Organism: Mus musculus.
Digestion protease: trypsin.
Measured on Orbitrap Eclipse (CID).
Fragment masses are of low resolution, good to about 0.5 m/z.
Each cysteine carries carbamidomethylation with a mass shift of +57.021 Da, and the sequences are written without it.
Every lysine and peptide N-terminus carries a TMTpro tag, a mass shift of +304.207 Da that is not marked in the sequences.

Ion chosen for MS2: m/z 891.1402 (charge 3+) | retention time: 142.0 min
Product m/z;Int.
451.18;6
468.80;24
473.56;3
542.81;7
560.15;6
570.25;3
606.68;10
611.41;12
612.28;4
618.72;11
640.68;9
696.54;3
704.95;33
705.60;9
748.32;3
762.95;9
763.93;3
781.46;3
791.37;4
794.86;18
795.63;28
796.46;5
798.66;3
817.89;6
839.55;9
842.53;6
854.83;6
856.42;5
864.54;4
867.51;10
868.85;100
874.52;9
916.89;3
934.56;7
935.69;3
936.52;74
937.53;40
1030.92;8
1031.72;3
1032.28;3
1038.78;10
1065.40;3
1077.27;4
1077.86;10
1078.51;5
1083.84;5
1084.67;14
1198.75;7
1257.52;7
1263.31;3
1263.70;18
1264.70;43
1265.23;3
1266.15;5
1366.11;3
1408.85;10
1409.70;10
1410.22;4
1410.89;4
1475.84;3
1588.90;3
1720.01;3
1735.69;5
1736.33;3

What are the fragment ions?
611.41 -> y2 +CK, 839.55 -> y4 +DI, 936.52 -> y5 +P, 468.80 -> y5^2, 1408.85 -> y9, 704.95 -> y9^2, 1077.86 -> b7, 1263.70 -> b8 +W, 1475.84 -> b10 +PD, 1588.90 -> b11 +L, 794.86 -> b11^2, 868.85 -> b12^2 +F, 874.52 -> b6-NH3, 612.28 -> y2 13C, 937.53 -> y5 13C, 1409.70 -> y9 13C

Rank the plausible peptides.
VTTPSTWWPDLFPDICK
Probability correct: 0.99

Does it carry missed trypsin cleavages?
It has none.